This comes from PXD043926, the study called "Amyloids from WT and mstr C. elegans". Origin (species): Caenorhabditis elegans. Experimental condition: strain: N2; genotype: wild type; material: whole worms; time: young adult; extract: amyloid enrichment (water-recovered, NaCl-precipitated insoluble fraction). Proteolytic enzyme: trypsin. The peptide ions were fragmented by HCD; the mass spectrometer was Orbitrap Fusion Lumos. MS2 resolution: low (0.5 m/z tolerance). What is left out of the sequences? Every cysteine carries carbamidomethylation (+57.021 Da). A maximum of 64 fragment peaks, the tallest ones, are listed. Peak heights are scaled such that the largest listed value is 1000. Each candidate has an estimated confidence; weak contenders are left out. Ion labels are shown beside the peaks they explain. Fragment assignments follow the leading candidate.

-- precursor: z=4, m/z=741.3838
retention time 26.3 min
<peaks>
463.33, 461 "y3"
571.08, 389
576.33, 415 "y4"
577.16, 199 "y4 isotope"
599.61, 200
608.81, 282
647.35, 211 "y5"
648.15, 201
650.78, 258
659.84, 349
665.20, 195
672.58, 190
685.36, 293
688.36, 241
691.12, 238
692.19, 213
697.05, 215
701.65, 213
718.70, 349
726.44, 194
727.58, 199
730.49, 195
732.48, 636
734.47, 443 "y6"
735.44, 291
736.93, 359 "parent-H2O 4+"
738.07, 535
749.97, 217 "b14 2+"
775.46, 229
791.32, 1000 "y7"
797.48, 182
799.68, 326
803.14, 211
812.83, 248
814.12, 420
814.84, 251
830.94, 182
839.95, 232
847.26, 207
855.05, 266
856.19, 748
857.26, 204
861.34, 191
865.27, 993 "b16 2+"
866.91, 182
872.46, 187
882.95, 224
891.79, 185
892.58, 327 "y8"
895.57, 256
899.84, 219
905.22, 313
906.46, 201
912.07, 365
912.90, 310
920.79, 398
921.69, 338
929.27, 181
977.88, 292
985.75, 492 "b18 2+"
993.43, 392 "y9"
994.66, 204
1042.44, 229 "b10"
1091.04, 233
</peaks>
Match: IAEGKSLDDLKLSQETIQTTGSAIQCR (confidence 0.99)
Theoretical neutral mass: 2961.5077 Da | Intensity explained: 29% | Bond coverage: 10 of 26 | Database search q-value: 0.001 | Source protein: Pyruvate carboxylase 1 (pyc-1, O17732) | Protein positions: 346-372 | Protein's organism: Caenorhabditis elegans | Stretches of unproven order: I1-L10, K11-Q14, E15-T16, I17-Q18, Q25-R27